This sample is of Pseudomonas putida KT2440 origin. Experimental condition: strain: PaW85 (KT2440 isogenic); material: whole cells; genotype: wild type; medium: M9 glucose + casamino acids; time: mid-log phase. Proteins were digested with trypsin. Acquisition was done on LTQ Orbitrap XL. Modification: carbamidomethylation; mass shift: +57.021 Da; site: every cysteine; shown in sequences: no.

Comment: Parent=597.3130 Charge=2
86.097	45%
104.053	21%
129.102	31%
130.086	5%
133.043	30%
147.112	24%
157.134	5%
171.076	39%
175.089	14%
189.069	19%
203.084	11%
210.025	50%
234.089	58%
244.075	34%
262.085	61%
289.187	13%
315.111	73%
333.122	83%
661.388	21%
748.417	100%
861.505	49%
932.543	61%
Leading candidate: CTALSASTIAAK - 0.99
PTMs: only the fixed ones
Formula: C49H88N14O18S
Precursor error: -0.6 ppm
Explained intensity: 81%
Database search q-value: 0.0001
Protein: Glycosyl transferase (PP_4938, Q88D89)
Taxon: Pseudomonas putida
Stretches of unproven order: C1-T2, A6-I9
Marked peaks: 86.097 Imm-L/I, 129.102 y1-18, 130.086 y1-17, 133.043 a1, 147.112 y1, 234.089 a2, 244.075 b2-18, 262.085 b2, 289.187 y3, 315.111 b3-18, 333.122 b3, 661.388 y7, 748.417 y8, 861.505 y9, 932.543 y10